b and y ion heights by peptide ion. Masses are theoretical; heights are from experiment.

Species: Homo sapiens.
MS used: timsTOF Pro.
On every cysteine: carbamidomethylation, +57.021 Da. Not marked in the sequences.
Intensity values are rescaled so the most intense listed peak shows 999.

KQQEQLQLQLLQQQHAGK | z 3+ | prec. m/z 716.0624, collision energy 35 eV
412.230	708	y4
442.235	999	b7 2+
498.777	617	b8 2+
514.262	786	b4
540.289	687	y5
562.807	687	b9 2+
619.349	510	b10 2+
642.321	687	b5
668.347	588	y6
755.405	737	b6
796.406	623	y7
816.963	645	y14 2+
883.463	340	b7
909.490	404	y8
996.547	390	b8
1022.574	680	y9
1124.606	545	b9
1150.633	376	y10

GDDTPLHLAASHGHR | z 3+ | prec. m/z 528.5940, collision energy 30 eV
253.633	399	y4 2+
288.083	252	b3
297.149	451	y5 2+
312.178	239	y2
332.667	289	y6 2+
368.186	50	y7 2+
368.667	273	b7 2+
369.199	354	y3
389.130	233	b4
424.728	205	y8 2+
486.183	289	b5
493.257	957	y9 2+
506.258	328	y4
549.799	244	y10 2+
593.290	543	y5
598.326	577	y11 2+
599.267	280	b6
648.850	414	y12 2+
664.327	223	y6
706.363	280	y13 2+
735.365	988	y7
848.449	999	y8
849.410	126	b8
920.447	170	b9
985.507	165	y9
1098.592	315	y10
1195.644	142	y11

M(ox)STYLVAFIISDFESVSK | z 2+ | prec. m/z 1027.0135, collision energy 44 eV
336.122	668	b3
499.186	999	b4
549.288	343	y5
612.270	467	b5
711.338	869	b6
782.375	242	b7
898.415	443	y8
1042.528	650	b9
1155.612	319	b10
1342.689	443	y12
1441.757	207	y13

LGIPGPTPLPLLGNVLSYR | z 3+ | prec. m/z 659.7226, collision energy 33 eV
538.298	573	y4
566.330	694	y10 2+
637.367	776	y5
733.424	318	b8
808.431	414	y7
846.508	312	b9
847.485	999	y16 2+
921.515	554	y8